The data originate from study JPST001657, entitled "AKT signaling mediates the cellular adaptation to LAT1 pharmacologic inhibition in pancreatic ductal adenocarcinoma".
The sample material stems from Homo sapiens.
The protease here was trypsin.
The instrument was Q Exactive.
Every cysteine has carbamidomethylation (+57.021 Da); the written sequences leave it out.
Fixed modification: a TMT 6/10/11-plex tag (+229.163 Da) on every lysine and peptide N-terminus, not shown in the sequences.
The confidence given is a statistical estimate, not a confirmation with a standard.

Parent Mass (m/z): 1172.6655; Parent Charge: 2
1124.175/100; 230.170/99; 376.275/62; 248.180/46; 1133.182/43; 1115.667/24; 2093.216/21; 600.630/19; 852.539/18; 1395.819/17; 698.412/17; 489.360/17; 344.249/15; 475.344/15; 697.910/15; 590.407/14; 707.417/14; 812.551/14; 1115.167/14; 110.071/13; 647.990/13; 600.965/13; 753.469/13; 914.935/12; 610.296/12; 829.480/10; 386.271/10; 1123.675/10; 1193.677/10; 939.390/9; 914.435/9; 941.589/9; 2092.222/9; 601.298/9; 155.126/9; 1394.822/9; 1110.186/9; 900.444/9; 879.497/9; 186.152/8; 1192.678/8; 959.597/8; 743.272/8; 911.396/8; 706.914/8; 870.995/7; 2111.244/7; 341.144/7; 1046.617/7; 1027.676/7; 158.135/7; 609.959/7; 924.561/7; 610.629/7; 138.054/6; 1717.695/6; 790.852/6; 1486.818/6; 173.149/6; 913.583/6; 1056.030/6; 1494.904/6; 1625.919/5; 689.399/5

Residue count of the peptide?
13 residues long.

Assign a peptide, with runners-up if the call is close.
RKS[Phospho]ELPQDVYTIK (prob. 99%)

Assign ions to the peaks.
230.170: whole tag, 341.144: internal-PQD, 376.275: y1, 386.271: b1, 489.360: y2, 590.407: y3, 697.910: b8-98(2+), 698.412: b8-98(2+) 13C, 753.469: y4, 812.551: b3-98, 852.539: y5, 879.497: b11-98(2+), 941.589: b4-98, 1123.675: precursor-98(2+), 1192.678: y8, 1193.677: y8 13C, 1394.822: b8-98

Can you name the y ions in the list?
y1, y2, y3, y4, y5 and y8.